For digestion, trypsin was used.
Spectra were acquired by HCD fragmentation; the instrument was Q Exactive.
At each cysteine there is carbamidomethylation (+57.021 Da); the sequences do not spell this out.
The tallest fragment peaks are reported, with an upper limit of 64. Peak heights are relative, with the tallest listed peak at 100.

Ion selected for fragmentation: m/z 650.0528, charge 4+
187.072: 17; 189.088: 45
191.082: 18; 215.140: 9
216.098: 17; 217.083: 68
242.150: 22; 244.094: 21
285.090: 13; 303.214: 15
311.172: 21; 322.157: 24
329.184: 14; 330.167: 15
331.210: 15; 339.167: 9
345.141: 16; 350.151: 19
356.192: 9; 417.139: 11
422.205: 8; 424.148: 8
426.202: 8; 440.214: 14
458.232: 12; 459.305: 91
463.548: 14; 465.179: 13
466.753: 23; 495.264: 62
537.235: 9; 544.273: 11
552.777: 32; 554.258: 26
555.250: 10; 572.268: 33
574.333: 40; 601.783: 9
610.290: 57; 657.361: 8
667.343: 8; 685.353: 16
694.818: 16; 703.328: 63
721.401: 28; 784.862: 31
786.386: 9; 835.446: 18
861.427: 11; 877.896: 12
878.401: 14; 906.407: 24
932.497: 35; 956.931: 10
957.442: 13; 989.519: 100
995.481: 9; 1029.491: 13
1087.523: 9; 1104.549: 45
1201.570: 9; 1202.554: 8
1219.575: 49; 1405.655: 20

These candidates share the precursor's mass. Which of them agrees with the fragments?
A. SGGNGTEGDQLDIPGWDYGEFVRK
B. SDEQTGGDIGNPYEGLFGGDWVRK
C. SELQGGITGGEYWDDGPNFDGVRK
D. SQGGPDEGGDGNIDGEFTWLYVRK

Best fit: C

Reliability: very high, 99%
Fragment annotation:
303.214  y2
459.305  y4
574.333  y5
721.401  y6
835.446  y7
932.497  y8
466.753  y8^2
989.519  y9
495.264  y9^2
1104.549  y10
552.777  y10^2
1219.575  y11
610.290  y11^2
1405.655  y12
703.328  y12^2
784.862  y13^2
877.896  y15^2
906.407  y16^2
956.931  y17^2
217.083  b2
330.167  b3
572.268  b6
685.353  b7
1029.491  b11
1087.523  y10-NH3
1201.570  y11-H2O
1202.554  y11-NH3
601.783  y11-NH3^2
694.818  y12-NH3^2
440.214  b4-H2O
554.258  b6-H2O
667.343  b7-H2O
189.088  a2
544.273  a6
657.361  a7
187.072  internal GE
215.140  internal IT
216.098  internal TGG
242.150  internal LQ
244.094  internal GGE
322.157  internal YW-CO
329.184  internal GGIT
345.141  internal TGGE
350.151  internal YW
356.192  internal LQGG
417.139  internal WDD
465.179  internal YWD
878.401  y15^2 isotope